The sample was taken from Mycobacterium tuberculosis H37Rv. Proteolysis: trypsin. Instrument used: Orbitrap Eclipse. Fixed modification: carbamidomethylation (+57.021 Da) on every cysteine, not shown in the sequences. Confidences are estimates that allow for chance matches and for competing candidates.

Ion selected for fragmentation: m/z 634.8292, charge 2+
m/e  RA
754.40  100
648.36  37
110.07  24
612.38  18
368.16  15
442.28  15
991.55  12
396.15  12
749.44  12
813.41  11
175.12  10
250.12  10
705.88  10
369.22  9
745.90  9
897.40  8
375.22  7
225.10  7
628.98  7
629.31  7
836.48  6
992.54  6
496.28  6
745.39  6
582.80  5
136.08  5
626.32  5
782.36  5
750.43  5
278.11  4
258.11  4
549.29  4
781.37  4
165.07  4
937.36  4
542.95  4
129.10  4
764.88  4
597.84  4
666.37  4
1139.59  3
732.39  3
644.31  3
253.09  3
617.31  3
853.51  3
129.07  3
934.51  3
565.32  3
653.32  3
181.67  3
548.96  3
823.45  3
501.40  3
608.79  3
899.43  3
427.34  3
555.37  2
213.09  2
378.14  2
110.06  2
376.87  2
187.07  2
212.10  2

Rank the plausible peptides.
NYGGQHGLPGLR [99%]

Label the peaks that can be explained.
110.07 = Imm-H, 136.08 = Imm-Y, 175.12 = y1, 250.12 = a2, 278.11 = b2, 375.22 = y7(2+), 442.28 = y4, 496.28 = y10(2+), 555.37 = y5, 612.38 = y6, 626.32 = p-NH3(2+), 749.44 = y7, 934.51 = y9, 991.55 = y10

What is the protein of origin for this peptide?
Aspartate aminotransferase (Rv3722c, O69689), residues 68 to 79.

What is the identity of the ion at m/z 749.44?
m/z 749.44 is due to y7, that is, the last 7 residues (HGLPGLR), charge 1+.